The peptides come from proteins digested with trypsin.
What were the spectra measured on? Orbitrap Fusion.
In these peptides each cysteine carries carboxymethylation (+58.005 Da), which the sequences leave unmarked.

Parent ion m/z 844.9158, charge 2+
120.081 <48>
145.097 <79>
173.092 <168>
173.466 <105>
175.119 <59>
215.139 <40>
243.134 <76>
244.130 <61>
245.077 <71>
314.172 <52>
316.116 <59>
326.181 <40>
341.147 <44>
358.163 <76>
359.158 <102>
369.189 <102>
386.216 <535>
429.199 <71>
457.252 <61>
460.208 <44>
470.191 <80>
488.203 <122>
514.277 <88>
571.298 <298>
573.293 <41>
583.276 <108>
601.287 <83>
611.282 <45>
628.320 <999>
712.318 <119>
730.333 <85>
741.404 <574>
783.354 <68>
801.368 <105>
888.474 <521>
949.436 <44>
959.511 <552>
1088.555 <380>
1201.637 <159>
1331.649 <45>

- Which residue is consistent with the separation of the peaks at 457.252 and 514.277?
  The gap equals 57.025 and corresponds to glycine (G), which has a residue mass of 57.021.

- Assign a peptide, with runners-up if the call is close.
  TAADELEAFLGGGAPGGR (prob. 0.99)

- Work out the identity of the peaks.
  - y(1), 175.119
- y(4), 386.216
- y(5), 457.252
- y(6), 514.277
- y(7), 571.298
- y(8), 628.320
- y(9), 741.404
- y(10), 888.474
- y(11), 959.511
- y(12), 1088.555
- y(13), 1201.637
- b(2), 173.092
- b(3), 244.130
- b(4), 359.158
- b(5), 488.203
- b(6), 601.287
- b(7), 730.333
- b(8), 801.368
- y(4)-NH3, 369.189
- b(4)-H2O, 341.147
- b(5)-H2O, 470.191
- b(6)-H2O, 583.276
- b(7)-H2O, 712.318
- b(8)-H2O, 783.354
- a(2), 145.097
- a(5), 460.208
- a(6), 573.293
- int EL-CO, 215.139
- int EL, 243.134
- int DE, 245.077
- int LEA, 314.172
- int ADE, 316.116
- int DEL, 358.163
- int ADEL, 429.199
- immonium F, 120.081